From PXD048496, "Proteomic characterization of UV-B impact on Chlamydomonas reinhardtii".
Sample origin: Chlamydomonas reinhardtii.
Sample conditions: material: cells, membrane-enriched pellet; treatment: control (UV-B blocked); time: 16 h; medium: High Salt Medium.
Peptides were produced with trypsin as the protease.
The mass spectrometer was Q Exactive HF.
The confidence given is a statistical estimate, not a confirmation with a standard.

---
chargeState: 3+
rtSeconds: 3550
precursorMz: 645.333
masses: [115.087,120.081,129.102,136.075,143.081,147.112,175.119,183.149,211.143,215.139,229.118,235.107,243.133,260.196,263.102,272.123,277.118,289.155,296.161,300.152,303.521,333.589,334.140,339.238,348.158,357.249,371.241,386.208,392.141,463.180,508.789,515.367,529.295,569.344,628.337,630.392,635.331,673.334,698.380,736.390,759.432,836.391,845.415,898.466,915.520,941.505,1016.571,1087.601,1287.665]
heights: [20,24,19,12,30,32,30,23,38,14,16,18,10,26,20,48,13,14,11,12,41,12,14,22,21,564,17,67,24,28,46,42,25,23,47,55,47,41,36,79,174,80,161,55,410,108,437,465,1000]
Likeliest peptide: AAELADFEATGVEDVIKR
How sure: very high, 99%
Mods: none
Calculated monoisotopic mass: 1932.9793 Da
Bond coverage: 9 of 17
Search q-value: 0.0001
From protein: Uncharacterized protein (CHLRE_10g439900v5, A0A2K3DAF7)
Residues: 507-524
Taxon: Chlamydomonas reinhardtii
Precursor neutral mass: 1932.977 Da
Stretches of unproven order: L4-E8, G11-V12, V15-K17
Explained peaks: y1 at 175.119 | y4 at 515.367 | y5 at 630.392 | y6 at 759.432 | y8 at 915.520 | y9 at 1016.571 | y9^2 at 508.789 | y10 at 1087.601 | b2 at 143.081 | b3 at 272.123 | a2 at 115.087 | internal LAD at 300.152 | internal ADF at 334.140 | internal DFE at 392.141 | internal ADFE at 463.180 | immonium F at 120.081